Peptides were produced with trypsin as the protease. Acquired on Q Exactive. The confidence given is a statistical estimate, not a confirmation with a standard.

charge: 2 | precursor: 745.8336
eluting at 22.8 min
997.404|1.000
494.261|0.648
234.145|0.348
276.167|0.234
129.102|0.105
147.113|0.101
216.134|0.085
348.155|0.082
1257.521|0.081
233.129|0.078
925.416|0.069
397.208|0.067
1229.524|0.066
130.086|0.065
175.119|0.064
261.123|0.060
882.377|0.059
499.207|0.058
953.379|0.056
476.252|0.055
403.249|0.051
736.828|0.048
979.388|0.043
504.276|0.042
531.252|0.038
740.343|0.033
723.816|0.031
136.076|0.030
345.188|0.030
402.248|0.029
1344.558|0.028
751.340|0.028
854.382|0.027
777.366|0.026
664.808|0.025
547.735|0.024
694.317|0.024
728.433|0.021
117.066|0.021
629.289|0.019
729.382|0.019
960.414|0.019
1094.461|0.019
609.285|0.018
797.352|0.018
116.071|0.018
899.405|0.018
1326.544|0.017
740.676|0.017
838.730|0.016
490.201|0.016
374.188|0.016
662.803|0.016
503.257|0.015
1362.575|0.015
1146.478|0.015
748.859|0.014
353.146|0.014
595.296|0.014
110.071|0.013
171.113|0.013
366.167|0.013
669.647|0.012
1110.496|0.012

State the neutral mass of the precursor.
1489.653 Da, found by subtracting 1.00728 from the m/z and multiplying the difference by 2.

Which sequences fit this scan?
{"TSRGEYGMDPYSK": "secure, 99%"}

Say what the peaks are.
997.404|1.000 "b9"
494.261|0.648 "y4"
234.145|0.348 "y2"
276.167|0.234 "none"
129.102|0.105 "y1-H2O"
147.113|0.101 "y1"
216.134|0.085 "y2-H2O"
348.155|0.082 "int PYS"
1257.521|0.081 "b11"
233.129|0.078 "int PY-CO"
925.416|0.069 "none"
397.208|0.067 "y3"
1229.524|0.066 "a11"
130.086|0.065 "y1-NH3"
175.119|0.064 "none"
261.123|0.060 "int PY"
882.377|0.059 "b8"
499.207|0.058 "b9(2+)"
953.379|0.056 "none"
476.252|0.055 "y4-H2O"
403.249|0.051 "none"
736.828|0.048 "p-H2O(2+)"
979.388|0.043 "b9-H2O"
504.276|0.042 "none"
531.252|0.038 "b5"
740.343|0.033 "none"
723.816|0.031 "none"
136.076|0.030 "immonium Y"
345.188|0.030 "b3"
402.248|0.029 "none"
1344.558|0.028 "b12"
751.340|0.028 "b7"
854.382|0.027 "a8"
777.366|0.026 "none"
664.808|0.025 "none"
547.735|0.024 "b10(2+)"
694.317|0.024 "b6"
728.433|0.021 "none"
117.066|0.021 "none"
629.289|0.019 "none"
729.382|0.019 "none"
960.414|0.019 "y8"
1094.461|0.019 "b10"
609.285|0.018 "y5"
797.352|0.018 "y7"
116.071|0.018 "none"
899.405|0.018 "none"
1326.544|0.017 "b12-H2O"
740.676|0.017 "none"
838.730|0.016 "none"
490.201|0.016 "b9-H2O(2+)"
374.188|0.016 "none"
662.803|0.016 "none"
503.257|0.015 "a5"
1362.575|0.015 "none"
1146.478|0.015 "y10"
748.859|0.014 "none"
353.146|0.014 "none"
595.296|0.014 "none"
110.071|0.013 "none"
171.113|0.013 "none"
366.167|0.013 "none"
669.647|0.012 "none"
1110.496|0.012 "none"

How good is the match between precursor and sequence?
By calculation the m/z is 745.8326, which means an error of +1.3 ppm.

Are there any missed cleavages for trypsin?
Uncut after R3; total 1.